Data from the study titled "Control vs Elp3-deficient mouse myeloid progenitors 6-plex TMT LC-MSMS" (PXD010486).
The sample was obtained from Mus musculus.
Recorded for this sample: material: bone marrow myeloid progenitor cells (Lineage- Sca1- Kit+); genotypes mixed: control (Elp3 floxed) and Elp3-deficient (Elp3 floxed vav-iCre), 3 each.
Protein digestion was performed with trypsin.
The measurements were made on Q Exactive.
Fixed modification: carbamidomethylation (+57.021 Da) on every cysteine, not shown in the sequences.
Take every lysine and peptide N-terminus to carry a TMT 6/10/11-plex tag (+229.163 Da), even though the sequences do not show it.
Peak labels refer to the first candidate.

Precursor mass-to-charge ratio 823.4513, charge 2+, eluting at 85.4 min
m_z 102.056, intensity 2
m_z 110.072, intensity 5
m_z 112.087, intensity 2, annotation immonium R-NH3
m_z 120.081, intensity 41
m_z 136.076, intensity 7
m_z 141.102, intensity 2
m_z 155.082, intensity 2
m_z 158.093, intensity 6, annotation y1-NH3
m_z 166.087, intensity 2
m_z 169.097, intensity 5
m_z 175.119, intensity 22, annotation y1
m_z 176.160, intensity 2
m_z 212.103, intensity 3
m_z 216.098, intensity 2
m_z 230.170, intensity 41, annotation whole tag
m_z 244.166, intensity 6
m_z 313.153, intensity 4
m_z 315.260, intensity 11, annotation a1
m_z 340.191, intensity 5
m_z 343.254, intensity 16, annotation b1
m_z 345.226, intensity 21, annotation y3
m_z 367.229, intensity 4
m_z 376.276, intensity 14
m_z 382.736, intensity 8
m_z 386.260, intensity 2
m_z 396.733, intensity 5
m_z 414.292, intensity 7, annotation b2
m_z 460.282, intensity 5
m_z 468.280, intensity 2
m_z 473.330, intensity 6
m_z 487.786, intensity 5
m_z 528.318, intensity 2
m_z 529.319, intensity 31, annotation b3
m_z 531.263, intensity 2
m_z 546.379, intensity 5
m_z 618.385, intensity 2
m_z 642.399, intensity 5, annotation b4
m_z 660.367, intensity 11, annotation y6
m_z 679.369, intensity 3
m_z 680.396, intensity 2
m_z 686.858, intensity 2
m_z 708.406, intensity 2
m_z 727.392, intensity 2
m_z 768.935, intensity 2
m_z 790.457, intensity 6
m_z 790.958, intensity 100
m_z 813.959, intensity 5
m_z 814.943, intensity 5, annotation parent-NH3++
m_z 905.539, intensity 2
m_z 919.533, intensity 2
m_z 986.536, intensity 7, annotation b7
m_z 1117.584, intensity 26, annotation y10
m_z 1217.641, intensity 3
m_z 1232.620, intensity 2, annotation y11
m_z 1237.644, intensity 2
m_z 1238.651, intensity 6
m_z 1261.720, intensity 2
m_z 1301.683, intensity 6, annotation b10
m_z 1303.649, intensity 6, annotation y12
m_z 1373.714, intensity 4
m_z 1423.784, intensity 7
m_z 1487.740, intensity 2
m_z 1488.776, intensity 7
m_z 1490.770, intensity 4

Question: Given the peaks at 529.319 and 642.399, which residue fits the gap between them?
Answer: The match is leucine or isoleucine (L/I): gap 113.080, residue mass 113.084.

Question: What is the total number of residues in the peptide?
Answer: Its length is 13 residues.

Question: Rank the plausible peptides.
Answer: IAN[+0.9840]LQTDLSDGLR
Match confidence: near certain
Alternatives: none

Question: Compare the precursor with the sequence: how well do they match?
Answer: The calculated m/z equals 823.4516; accordingly, the error equals -0.3 ppm.

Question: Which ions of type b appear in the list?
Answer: b1, b2, b3, b4, b7 and b10.

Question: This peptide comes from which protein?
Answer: Filamin-A (Flna, Q8BTM8), residues 64 to 76.